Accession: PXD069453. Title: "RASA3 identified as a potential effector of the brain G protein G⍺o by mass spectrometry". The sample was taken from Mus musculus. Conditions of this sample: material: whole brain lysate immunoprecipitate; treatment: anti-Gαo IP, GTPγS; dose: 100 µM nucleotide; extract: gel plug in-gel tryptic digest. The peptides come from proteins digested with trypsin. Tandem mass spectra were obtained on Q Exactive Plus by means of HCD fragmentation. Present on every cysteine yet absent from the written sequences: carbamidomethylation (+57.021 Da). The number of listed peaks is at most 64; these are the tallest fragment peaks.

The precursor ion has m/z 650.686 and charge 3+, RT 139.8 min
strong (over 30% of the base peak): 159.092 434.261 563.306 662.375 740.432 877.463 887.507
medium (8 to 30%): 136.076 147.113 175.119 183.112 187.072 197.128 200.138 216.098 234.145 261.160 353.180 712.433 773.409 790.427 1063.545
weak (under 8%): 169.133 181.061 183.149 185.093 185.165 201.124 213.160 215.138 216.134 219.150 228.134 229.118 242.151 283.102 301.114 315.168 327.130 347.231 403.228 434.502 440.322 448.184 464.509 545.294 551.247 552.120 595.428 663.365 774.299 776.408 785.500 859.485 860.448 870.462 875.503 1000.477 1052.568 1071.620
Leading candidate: KVLVNGEFWSQVESLSK (strong)
Modifications: none; Theoretical neutral mass: 1949.0258 Da; Bond coverage: 11 of 16; Protein match: Myosin phosphatase Rho-interacting protein (Mprip, Q5SWZ5); Measured neutral mass: 1949.036 Da
Identified fragments: 147.113 -> y1, 159.092 -> imm W, 183.112 -> SL-18 internal, 185.165 -> VL-28 internal, 187.072 -> GE internal, 200.138 -> QV-28 internal, 201.124 -> SL internal, 213.160 -> VL internal, 216.098 -> SQ internal, 216.134 -> y2-18, 228.134 -> QV internal, 229.118 -> VE internal, 234.145 -> y2, 283.102 -> NGE-18 internal, 301.114 -> NGE internal, 315.168 -> SQV internal, 347.231 -> y3, 434.261 -> y4, 440.322 -> b4, 448.184 -> NGEF internal, 545.294 -> y5-18, 563.306 -> y5, 662.375 -> y6, 712.433 -> a7, 740.432 -> b7, 773.409 -> y7-17, 790.427 -> y7, 860.448 -> y8-17, 870.462 -> b8-17, 877.463 -> y8, 887.507 -> b8, 1063.545 -> y9